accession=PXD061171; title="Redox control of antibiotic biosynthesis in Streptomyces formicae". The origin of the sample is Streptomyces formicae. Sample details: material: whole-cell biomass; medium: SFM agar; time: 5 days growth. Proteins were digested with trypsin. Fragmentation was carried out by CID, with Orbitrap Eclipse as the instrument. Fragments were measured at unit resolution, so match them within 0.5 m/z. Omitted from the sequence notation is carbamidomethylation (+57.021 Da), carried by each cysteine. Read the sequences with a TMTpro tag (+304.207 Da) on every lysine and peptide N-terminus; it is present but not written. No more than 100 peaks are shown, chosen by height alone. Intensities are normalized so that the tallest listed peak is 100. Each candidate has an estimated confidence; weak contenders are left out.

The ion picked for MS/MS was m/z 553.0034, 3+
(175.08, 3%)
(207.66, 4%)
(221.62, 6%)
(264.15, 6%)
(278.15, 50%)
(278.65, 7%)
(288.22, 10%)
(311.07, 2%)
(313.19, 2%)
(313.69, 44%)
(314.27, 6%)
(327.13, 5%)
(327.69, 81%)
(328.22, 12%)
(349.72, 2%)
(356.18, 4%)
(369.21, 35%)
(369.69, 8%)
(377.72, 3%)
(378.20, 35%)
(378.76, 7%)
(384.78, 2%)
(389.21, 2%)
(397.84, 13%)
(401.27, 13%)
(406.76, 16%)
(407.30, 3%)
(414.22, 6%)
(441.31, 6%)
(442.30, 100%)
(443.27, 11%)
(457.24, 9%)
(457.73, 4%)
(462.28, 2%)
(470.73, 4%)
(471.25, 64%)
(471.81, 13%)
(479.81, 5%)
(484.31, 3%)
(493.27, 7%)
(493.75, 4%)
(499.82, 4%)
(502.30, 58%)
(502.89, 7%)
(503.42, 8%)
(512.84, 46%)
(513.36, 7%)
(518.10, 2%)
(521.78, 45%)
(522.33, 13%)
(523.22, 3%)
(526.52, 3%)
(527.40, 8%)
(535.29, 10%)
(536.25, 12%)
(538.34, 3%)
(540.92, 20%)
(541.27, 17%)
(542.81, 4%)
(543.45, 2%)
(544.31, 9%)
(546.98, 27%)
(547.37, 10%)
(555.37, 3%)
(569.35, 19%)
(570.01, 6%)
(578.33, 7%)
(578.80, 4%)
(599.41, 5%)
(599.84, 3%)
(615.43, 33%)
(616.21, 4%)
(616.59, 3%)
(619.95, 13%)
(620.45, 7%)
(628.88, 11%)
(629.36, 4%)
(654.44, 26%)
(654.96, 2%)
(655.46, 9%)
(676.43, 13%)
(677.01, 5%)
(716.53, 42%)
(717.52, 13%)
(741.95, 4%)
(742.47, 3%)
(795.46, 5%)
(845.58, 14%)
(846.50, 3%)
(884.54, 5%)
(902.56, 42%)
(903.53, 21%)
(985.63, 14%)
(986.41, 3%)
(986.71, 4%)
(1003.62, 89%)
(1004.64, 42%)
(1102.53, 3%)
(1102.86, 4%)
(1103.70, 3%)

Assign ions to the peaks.
175.08 = y1+, 288.22 = y2+, 401.27 = y3+, 615.43 = y5+, 716.53 = y6+, 845.58 = y7+, 902.56 = y8+, 1003.62 = y9+, 442.30 = b1+, 555.37 = b2+, 278.15 = b2++, 654.44 = b3+, 327.69 = b3++, 378.20 = b4++, 406.76 = b5++, 471.25 = b6++, 521.78 = b7++, 578.33 = b8++, 628.88 = b9++, 741.95 = b11++, 484.31 = y4-H2O+, 985.63 = y9-H2O+, 512.84 = b7-H2O++, 569.35 = b8-H2O++, 619.95 = b9-H2O++, 676.43 = b10-H2O++, 527.40 = a2+, 502.30 = y4+ or y9++, 546.98 = parent-H2O+++, 443.27 = b1+ 13C, 717.52 = y6+ 13C, 846.50 = y7+ 13C, 903.53 = y8+ 13C, 1004.64 = y9+ 13C

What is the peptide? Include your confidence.
HLVTGETLTLLR (high, 99%)

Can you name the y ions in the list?
y1, y2, y3, y5, y6, y7, y8 and y9.

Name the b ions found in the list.
b1, b2, b3, b4, b5, b6, b7, b8, b9 and b11.

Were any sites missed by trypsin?
It has none.